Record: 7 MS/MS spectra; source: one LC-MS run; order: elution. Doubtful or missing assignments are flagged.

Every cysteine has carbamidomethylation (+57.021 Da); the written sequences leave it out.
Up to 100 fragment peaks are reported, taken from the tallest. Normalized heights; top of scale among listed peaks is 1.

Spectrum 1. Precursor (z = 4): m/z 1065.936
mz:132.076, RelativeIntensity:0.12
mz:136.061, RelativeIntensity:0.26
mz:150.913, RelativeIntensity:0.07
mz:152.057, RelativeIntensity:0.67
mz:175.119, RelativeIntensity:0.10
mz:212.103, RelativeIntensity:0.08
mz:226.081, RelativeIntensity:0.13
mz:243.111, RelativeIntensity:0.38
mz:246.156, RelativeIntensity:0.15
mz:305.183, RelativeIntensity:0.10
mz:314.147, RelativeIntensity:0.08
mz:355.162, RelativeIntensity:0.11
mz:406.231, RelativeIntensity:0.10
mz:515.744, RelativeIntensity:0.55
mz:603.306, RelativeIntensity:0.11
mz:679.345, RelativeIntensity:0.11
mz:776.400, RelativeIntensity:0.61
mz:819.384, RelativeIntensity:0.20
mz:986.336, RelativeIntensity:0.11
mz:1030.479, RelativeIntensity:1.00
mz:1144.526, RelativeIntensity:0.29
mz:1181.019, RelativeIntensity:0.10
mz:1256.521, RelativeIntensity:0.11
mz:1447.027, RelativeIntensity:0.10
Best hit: none found

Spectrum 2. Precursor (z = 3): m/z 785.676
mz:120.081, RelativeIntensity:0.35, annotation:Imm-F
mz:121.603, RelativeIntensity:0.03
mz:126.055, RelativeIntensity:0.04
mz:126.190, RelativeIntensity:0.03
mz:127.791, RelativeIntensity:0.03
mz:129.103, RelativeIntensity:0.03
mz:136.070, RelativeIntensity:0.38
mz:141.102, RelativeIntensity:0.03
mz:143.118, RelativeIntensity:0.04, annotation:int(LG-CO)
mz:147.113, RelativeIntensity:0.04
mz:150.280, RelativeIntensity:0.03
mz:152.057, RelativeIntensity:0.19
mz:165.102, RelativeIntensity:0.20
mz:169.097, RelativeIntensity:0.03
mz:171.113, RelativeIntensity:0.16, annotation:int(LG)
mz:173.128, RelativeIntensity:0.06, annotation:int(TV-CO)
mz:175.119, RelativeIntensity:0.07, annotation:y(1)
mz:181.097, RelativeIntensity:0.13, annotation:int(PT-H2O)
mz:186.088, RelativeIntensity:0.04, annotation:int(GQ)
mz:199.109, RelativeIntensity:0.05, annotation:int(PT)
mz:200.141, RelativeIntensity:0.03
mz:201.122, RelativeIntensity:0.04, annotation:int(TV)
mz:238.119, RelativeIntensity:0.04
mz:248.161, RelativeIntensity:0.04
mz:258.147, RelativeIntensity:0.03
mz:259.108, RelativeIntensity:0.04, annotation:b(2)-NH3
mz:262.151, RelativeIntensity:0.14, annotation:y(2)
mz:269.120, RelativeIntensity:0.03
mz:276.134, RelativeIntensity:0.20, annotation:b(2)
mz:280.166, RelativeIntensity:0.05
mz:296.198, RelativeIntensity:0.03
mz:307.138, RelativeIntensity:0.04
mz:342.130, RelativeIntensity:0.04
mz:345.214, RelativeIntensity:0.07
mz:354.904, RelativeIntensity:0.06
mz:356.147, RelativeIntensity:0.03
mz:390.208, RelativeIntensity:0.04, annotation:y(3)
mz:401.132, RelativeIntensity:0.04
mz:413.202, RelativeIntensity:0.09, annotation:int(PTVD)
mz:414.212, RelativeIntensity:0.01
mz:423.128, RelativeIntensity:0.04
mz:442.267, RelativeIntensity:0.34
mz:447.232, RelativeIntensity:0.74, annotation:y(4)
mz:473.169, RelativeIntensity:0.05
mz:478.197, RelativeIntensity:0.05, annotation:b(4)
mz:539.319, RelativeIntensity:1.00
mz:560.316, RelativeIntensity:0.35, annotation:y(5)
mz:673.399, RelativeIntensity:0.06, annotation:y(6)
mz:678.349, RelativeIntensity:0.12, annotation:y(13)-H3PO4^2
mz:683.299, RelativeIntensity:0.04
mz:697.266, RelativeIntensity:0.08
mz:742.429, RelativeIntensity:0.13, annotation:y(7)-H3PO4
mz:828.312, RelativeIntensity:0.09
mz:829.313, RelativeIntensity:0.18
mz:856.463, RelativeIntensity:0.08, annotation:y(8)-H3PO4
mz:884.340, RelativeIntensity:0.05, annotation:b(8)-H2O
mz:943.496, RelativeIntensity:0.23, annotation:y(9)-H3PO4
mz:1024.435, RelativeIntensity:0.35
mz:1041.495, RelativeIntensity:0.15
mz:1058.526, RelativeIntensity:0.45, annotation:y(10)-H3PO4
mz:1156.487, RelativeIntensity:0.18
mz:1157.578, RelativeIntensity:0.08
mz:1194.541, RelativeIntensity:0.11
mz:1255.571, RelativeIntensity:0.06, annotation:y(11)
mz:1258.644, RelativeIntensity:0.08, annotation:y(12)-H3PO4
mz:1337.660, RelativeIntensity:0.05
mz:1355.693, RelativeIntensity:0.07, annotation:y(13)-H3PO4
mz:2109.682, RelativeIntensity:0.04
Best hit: FQSDSSSYPTVDSNS[Phospho]LLGQSR (confidence 98%)
Modified residues: phosphorylation on S15

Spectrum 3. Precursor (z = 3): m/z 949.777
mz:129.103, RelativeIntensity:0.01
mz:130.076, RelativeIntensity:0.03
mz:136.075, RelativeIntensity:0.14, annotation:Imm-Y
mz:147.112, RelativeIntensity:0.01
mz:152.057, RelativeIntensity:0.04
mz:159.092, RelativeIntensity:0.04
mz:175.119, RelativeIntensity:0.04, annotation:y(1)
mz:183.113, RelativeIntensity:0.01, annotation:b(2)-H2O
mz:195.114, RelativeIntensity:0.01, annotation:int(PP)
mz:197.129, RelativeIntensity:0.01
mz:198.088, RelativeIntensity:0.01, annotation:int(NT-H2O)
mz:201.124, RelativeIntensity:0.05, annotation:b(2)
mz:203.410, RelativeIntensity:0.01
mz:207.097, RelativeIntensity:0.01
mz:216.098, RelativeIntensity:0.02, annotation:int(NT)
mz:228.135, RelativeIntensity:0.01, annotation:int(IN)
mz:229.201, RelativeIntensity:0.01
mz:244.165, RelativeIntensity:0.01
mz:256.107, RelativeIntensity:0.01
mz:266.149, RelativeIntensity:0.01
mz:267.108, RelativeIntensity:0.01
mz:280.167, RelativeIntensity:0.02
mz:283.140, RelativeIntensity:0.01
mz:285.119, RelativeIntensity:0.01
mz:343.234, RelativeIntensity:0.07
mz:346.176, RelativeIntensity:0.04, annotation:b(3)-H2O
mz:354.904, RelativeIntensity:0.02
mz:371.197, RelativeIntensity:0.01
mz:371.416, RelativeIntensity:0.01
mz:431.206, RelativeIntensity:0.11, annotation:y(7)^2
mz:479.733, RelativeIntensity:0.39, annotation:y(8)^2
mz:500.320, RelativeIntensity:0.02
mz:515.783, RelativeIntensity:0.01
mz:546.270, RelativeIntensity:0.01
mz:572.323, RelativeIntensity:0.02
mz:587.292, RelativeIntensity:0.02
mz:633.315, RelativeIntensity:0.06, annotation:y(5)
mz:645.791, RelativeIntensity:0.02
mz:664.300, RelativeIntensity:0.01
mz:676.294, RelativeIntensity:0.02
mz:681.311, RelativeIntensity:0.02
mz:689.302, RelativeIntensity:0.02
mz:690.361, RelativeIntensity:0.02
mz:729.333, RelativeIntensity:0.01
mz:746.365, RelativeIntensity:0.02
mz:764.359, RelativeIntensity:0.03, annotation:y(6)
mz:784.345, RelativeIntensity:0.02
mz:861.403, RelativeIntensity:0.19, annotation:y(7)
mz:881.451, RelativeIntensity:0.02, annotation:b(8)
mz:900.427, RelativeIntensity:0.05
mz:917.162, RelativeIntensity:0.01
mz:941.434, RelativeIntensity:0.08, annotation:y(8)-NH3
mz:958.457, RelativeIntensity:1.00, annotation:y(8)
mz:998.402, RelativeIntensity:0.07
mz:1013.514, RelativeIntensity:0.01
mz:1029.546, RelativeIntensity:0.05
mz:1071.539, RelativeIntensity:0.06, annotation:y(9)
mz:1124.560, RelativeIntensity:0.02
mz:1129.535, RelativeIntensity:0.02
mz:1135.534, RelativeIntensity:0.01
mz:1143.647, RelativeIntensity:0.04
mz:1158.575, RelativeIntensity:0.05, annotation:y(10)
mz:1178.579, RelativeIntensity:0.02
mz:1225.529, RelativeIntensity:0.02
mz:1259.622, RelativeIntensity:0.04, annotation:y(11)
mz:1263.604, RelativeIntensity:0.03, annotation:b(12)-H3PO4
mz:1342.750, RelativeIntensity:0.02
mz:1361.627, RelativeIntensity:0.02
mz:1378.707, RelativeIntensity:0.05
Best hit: LSYPPHSVS[Phospho]PTDINTSLPPMSSFHR (confidence 95%)
Modified residues: phosphorylation on S9
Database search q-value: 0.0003

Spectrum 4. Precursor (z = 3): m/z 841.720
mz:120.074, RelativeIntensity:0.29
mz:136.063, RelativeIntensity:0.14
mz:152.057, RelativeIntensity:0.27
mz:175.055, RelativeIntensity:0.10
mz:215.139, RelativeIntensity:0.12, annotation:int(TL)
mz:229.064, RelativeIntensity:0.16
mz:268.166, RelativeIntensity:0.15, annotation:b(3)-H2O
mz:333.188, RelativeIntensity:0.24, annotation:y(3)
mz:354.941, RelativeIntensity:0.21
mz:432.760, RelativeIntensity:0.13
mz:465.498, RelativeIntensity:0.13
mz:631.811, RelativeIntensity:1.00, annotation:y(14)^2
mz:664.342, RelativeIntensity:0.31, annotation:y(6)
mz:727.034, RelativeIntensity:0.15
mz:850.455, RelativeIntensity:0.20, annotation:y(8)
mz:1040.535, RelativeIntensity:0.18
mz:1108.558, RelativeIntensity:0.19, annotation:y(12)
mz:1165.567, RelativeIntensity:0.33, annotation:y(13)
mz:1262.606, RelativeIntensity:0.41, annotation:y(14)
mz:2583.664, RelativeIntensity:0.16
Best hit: ATLVES[Phospho]STSGFTPGGGGSSVSMIASR (confidence 15%); alternatively ATLVESS[Phospho]TSGFTPGGGGSSVSMIASR (confidence 10%); alternatively ATLVESSTS[Phospho]GFTPGGGGSSVSMIASR (confidence 10%); alternatively AT[Phospho]LVESSTSGFTPGGGGSSVSMIASR (confidence 10%)
Positional isomers that this scan does not fully resolve.

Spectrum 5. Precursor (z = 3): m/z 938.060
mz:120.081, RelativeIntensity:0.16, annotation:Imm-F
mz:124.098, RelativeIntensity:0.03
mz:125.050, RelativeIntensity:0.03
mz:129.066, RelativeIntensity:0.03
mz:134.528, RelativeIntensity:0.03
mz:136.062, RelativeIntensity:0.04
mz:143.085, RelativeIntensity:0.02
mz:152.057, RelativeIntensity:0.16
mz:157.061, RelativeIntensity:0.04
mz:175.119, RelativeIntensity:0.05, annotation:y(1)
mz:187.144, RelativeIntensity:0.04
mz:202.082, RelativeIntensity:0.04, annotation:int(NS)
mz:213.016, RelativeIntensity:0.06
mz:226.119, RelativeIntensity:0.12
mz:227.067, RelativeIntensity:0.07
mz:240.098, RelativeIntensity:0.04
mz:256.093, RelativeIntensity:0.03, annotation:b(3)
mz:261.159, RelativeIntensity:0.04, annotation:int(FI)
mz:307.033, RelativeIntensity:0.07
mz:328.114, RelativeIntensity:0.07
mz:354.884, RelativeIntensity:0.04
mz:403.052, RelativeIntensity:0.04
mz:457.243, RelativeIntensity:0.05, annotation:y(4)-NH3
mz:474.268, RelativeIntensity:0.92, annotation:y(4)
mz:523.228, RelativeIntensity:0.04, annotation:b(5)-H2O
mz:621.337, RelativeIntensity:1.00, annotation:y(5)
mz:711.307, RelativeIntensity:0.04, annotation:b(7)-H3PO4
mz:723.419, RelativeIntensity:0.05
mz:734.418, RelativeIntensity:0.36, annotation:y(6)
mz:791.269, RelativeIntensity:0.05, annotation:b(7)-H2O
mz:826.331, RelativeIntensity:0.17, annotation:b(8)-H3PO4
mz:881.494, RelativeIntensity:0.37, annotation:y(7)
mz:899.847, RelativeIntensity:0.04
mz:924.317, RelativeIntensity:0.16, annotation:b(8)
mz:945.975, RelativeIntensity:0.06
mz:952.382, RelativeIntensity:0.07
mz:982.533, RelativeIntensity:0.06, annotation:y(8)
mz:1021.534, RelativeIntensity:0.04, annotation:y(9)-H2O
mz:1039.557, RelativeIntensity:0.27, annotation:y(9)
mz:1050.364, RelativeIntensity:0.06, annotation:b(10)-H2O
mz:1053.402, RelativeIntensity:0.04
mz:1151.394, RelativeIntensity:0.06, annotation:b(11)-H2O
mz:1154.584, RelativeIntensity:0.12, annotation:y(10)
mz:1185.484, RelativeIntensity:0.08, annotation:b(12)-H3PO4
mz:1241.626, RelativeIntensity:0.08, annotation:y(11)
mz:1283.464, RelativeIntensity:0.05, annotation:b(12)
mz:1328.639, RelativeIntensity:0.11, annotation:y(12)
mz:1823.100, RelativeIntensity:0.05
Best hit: [Gln->pyro-Glu]-QGSRES[Phospho]TDGSTNSNSSDGTFIFPTTR (confidence 70%); alternatively [Gln->pyro-Glu]-QGS[Phospho]RESTDGSTNSNSSDGTFIFPTTR (confidence 15%); alternatively [Gln->pyro-Glu]-QGSREST[Phospho]DGSTNSNSSDGTFIFPTTR (confidence 10%)
Positional isomers that this scan does not fully resolve.

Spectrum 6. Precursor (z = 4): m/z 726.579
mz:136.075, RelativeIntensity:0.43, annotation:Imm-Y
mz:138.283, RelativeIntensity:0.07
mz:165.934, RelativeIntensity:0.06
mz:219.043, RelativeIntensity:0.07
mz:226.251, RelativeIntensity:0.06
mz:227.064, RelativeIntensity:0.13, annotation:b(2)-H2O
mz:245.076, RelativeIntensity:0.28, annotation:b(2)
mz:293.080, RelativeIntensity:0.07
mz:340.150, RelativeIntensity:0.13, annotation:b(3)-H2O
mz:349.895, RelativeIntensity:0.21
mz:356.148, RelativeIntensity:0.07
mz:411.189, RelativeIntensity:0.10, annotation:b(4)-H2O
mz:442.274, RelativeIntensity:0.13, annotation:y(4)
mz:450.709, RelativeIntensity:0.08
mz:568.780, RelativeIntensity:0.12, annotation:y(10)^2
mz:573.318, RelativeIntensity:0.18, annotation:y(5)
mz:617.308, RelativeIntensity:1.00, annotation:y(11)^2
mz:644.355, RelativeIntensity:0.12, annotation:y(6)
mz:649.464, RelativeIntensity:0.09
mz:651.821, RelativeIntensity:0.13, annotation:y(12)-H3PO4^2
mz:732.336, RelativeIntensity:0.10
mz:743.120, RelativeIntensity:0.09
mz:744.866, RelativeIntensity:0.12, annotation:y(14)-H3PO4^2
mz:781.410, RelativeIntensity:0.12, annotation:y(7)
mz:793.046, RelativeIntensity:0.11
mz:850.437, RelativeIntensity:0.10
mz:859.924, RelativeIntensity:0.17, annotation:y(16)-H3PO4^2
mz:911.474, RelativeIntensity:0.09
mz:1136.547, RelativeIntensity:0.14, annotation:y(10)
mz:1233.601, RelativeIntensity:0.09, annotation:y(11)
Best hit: EDLAYMNHIMVSVS[Phospho]PPEEHAMPIGR (confidence 80%); alternatively EDLAYMNHIMVS[Phospho]VSPPEEHAMPIGR (confidence 5%)
Positional isomers that this scan does not fully resolve.

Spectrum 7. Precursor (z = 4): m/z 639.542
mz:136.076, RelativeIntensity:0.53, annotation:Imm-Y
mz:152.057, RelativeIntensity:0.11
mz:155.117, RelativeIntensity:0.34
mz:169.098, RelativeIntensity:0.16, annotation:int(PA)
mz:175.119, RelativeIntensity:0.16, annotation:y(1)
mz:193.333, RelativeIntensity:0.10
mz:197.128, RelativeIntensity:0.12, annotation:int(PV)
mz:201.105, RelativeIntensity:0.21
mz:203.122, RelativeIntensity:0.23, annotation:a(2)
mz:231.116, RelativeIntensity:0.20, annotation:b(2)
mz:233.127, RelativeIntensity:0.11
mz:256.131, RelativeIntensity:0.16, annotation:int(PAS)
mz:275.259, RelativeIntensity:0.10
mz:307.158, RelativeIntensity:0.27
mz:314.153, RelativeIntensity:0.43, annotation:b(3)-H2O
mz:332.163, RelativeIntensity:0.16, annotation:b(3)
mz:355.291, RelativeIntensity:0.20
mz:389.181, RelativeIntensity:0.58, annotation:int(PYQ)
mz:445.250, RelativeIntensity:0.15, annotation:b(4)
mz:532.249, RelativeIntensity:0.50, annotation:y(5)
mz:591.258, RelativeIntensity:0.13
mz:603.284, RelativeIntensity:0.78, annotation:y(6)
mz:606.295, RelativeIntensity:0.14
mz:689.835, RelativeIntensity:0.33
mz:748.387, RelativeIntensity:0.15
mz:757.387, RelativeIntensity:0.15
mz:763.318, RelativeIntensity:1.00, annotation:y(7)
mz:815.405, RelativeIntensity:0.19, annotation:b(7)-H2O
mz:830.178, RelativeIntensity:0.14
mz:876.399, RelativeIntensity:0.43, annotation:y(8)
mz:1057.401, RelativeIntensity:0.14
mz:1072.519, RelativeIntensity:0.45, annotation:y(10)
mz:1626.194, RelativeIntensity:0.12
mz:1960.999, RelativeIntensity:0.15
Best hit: VMTIPYQPMPASS[Phospho]PVICAGGQDR (confidence 75%); alternatively VMTIPYQPMPAS[Phospho]SPVICAGGQDR (confidence 10%)
Positional isomers that this scan does not fully resolve.

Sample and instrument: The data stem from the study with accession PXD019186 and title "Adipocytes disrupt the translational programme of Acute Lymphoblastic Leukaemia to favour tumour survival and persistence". Sample species: Homo sapiens. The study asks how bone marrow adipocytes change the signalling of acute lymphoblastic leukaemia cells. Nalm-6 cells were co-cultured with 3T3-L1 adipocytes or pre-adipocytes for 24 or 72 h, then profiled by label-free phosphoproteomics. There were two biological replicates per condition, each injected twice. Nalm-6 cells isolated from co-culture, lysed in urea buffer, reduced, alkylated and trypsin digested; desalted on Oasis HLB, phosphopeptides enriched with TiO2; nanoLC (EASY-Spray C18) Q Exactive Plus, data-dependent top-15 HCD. The sample: strain: Nalm-6; material: leukaemia cells isolated from co-culture; health: acute lymphoblastic leukaemia; medium: RPMI 1640 with 10% FBS; extract: phosphopeptides (TiO2 enrichment). The proteins underwent trypsin digestion.